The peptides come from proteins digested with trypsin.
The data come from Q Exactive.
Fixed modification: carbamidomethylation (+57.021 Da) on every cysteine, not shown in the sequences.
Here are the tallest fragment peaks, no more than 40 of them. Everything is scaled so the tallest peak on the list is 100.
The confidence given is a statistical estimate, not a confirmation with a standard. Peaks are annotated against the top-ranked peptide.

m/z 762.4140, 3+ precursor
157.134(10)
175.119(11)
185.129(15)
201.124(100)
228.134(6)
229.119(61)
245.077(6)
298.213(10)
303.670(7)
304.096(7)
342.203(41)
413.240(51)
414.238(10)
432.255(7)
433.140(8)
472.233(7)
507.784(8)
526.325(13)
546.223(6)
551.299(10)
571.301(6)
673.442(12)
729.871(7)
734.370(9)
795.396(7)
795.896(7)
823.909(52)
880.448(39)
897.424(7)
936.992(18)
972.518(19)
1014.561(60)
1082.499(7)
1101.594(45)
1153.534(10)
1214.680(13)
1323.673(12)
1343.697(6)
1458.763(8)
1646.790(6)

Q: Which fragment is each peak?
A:
175.119 → y1 +R
432.255 → y4 +SVA
673.442 → y6 +KL
1014.561 → y9 +PED
507.784 → y9^2
1101.594 → y10 +S
551.299 → y10^2
1214.680 → y11 +L
1458.763 → y13 +DE
729.871 → y13^2
795.396 → y14^2 +M
1646.790 → y15 +G
823.909 → y15^2
880.448 → y16^2 +L
936.992 → y17^2 +I
972.518 → y18^2 +A
229.119 → b2 +DI
342.203 → b3 +I
413.240 → b4 +A
526.325 → b5 +I
201.124 → a2
157.134 → int. IA-28
185.129 → int. IA
245.077 → int. DE
298.213 → int. IIA
304.096 → int. GMD
433.140 → int. GMDE
795.896 → y14^2 iso1

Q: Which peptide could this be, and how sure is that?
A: DIIAILGMDELSPEDKLSVAR 99%

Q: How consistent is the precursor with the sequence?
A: The expected m/z is 762.4068, making the error +9.5 ppm.

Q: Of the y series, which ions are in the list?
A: y1, y4, y6, y9, y10, y11, y13, y14, y15, y16, y17 and y18.

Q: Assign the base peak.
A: m/z 201.124, ion a2, the first 2 residues (DI), charge 1+, minus CO.